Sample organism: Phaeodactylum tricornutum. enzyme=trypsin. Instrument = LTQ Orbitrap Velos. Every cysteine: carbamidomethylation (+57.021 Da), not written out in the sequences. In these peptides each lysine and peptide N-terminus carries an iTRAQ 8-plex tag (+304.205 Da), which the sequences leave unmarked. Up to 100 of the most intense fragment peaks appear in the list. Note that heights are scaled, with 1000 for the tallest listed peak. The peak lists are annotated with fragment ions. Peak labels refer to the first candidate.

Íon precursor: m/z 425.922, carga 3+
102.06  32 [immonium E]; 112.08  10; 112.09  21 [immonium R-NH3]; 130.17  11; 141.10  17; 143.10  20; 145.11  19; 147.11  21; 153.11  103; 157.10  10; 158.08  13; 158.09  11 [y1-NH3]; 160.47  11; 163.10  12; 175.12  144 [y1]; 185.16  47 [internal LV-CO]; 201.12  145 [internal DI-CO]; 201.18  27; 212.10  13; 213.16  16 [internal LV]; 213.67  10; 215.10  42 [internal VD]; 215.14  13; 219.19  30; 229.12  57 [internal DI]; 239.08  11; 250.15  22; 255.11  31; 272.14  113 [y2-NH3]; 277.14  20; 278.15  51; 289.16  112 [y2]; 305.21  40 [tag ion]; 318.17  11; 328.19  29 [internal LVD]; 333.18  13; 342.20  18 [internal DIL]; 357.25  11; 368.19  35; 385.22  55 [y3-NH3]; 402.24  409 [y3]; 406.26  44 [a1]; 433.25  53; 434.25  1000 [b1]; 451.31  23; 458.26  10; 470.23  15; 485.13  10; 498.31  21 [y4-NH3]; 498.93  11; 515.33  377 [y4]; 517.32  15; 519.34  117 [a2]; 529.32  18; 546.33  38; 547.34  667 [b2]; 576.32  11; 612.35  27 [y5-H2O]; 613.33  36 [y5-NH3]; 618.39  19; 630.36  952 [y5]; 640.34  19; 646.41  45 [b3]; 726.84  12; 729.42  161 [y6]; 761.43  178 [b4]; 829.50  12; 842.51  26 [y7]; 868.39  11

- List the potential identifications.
  ELVDILNR 99%

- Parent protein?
  RNA helicase (PHATRDRAFT_17862, B7FQS8), residues 491 to 498.